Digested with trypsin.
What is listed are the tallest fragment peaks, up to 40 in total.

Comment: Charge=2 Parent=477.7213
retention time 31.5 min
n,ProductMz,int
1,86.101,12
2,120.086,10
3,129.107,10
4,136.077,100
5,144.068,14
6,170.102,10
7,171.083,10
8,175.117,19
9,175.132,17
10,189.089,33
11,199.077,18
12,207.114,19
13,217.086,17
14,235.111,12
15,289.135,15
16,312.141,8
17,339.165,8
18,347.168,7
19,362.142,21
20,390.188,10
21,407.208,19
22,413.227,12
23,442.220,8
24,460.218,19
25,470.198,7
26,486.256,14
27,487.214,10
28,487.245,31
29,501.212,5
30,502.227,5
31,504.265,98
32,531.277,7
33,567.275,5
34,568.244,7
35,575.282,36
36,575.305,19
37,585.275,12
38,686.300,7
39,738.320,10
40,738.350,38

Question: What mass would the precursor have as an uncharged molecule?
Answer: The expression (m/z − 1.00728) × 2 evaluates to 953.428 Da.

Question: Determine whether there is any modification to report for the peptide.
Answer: No modifications to list.

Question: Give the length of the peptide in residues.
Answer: The peptide is 8 residues long.

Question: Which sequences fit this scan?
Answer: DTYAPTMR
Chance of being right: 0.99

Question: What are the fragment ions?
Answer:
y1 +R 175.117
y3 +TM 407.208
y4 +P 504.265
y5 +A 575.305
y6 +Y 738.350
b2 +DT 217.086
y2-NH3 289.135
y3-NH3 390.188
y4-H2O 486.256
y4-NH3 487.245
b3-H2O 362.142
a2 189.089
internal-YA-CO 207.114
internal-YA 235.111
immonium Y 136.077

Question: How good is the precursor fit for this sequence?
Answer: We calculate m/z 477.7211, so the error is +0.4 ppm.

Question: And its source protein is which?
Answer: Cytosine-specific methyltransferase (DD751_07135, A0A496H221, Helicobacter pylori), residues 233 to 240; number of other genes with the same peptide: 1.

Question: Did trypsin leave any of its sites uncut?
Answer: No missed sites.